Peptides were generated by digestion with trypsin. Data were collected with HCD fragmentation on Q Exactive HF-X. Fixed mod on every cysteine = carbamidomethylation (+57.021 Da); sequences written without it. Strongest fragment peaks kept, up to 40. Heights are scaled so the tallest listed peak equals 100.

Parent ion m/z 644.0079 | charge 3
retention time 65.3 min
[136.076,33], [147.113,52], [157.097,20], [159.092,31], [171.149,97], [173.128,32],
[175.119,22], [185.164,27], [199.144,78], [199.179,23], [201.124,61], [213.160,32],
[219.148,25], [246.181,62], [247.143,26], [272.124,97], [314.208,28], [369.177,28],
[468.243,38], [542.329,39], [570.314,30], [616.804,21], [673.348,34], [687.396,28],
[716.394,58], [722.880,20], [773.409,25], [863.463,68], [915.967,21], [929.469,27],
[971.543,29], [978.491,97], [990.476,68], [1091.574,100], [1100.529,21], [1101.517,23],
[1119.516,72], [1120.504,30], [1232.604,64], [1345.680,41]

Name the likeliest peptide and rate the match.
VGDLTVIIEGEEGKEDVK
Probability correct: 0.99

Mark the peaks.
147.11 y1 | 246.18 y2 | 990.48 y9 | 1119.52 y10 | 1232.60 y11 | 616.80 y11(2+) | 1345.68 y12 | 673.35 y12(2+) | 722.88 y13(2+) | 773.41 y14(2+) | 915.97 y17(2+) | 157.10 b2 | 272.12 b3 | 468.24 b5-H2O | 314.21 internal LTV